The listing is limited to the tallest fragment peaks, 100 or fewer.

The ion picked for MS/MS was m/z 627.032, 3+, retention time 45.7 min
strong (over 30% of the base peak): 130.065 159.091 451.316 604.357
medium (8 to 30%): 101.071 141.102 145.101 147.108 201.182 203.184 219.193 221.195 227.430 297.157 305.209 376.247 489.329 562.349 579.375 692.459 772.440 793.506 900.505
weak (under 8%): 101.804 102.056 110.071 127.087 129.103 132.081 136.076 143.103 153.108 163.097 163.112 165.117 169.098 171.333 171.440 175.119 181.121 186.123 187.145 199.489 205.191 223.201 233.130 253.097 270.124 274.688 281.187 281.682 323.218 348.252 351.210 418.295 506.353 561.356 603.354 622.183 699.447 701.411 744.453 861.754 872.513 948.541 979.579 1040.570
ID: [iTRAQ8plex]-ALDPAQWTIQK[iTRAQ8plex]
Probability: 99%
Theoretical neutral mass: 1878.0825 Da
Bond coverage: 10 of 10
Order not fixed by the main ion series: none
Ions assigned: imm. Q 101.071, int. PA-CO 141.102, imm. W 159.091, int. PA 169.098, int. PAQ 297.157, cleaved tag 305.209, a1 348.252, b1 376.247, y1 451.316, b2 489.329, y2-NH3 562.349, y2 579.375, b3 604.357, y3 692.459, b4 701.411, a5 744.453, b5 772.440, y4 793.506, a6 872.513, b6 900.505, y5 979.579

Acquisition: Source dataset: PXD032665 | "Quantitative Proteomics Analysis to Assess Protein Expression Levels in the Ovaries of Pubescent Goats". Derived from Capra hircus. Sample conditions: strain: Anhui white goat; material: ovary; itraq mix: prepubertal and pubertal ovaries. Protein digestion was performed with trypsin. MS/MS acquired on Q Exactive HF.